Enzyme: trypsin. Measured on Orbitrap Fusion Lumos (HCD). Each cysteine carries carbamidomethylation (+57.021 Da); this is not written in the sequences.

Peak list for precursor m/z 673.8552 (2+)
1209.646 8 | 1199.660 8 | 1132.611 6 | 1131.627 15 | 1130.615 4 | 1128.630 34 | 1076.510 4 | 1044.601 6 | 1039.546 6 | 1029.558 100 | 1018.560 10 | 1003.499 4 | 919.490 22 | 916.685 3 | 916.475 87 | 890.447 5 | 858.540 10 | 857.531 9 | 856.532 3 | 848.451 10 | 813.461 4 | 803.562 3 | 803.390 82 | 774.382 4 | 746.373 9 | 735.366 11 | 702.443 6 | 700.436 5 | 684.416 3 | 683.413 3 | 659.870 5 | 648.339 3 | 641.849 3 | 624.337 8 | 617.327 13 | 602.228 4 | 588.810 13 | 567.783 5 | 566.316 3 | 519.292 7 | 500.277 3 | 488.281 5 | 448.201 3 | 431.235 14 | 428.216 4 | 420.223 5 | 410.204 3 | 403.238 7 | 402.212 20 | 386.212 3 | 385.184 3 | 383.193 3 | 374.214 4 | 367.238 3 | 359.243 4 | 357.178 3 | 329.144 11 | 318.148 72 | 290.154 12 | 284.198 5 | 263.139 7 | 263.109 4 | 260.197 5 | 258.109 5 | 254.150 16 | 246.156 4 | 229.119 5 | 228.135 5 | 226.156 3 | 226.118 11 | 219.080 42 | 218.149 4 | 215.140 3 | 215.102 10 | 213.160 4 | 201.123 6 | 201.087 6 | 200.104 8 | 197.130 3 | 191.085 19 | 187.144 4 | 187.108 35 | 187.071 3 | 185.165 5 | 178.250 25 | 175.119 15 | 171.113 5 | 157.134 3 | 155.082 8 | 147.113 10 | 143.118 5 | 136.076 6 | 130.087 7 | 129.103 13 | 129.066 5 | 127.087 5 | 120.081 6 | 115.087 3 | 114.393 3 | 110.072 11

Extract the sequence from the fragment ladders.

The precursor appears at m/z 673.8552 with charge 2+; its neutral mass is 1345.696 Da.

y ions, from the C-terminus, starting at water plus a proton (19.018):
y1 175.119: +156.101 = R
y2 246.156: +71.037 = A
y3 359.243: +113.087 = L/I
y4 488.281: +129.038 = E
y5 617.327: +129.046 = E
y6 746.373: +129.046 = E
y7 803.390: +57.017 = G
y8 916.475: +113.085 = L/I
y9 1029.558: +113.083 = L/I
y10 1128.630: +99.072 = V
y11 1199.660: +71.030 = A
From the last y ion to the whole peptide (MH+): 147.04 = M(+15.99)

The b ions, taken from the N-terminus, build up from a proton (1.007):
b2 219.080: +218.073 = a gap that could be A + M(+15.99), or M + S
b3 318.148: +99.068 = V
b4 431.235: +113.087 = L/I

Sequence matched: M(ox)AVILGEEELAR (theoretical mass 1345.691 Da). The steps do not tell L from I, so the letters chosen there are not shown by the ladders.

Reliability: firm
Labelled peaks: 175.119 = y1; 246.156 = y2; 359.243 = y3; 488.281 = y4; 617.327 = y5; 746.373 = y6; 803.390 = y7; 916.475 = y8; 1029.558 = y9; 1128.630 = y10; 1199.660 = y11; 219.080 = b2; 318.148 = b3; 431.235 = b4; 155.082 = b2-CH4SO; 254.150 = b3-CH4SO; 191.085 = a2; 290.154 = a3; 403.238 = a4; 143.118 = int(AV-CO); 171.113 = int(AV); 185.165 = int(VI-CO); 187.071 = int(GE); 213.160 = int(VI); 284.198 = int(AVI)